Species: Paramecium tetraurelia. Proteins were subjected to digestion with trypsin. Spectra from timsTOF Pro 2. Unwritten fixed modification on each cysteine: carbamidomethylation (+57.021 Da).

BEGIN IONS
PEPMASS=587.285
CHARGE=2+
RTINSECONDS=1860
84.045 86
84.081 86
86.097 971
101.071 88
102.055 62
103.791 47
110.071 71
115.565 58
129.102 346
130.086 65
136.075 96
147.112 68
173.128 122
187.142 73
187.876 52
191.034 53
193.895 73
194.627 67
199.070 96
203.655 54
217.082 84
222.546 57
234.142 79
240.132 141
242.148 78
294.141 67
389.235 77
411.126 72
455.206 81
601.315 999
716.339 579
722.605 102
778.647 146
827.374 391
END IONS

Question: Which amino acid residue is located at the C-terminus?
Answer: Lysine (K)

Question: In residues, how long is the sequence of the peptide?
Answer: Its length is 10 residues.

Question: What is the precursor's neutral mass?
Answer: M = (m/z − 1.00728) × 2 = 1172.555 Da.

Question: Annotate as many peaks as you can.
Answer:
147.112  y1 +K
389.235  y3 +LE
601.315  y5 +PD
716.339  y6 +D
217.082  b2 +ES
129.102  y1-H2O
130.086  y1-NH3
827.374  y7-NH3
199.070  b2-H2O
102.055  a1
242.148  int LQ
84.045  E-H2O immonium
84.081  K-NH3 immonium
86.097  L/I immonium
101.071  Q immonium

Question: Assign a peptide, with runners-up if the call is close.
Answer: ESLQDPDLEK, probability 99%

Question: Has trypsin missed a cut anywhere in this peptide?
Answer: None were missed.

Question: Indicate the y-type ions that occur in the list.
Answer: y1, y3, y5 and y6.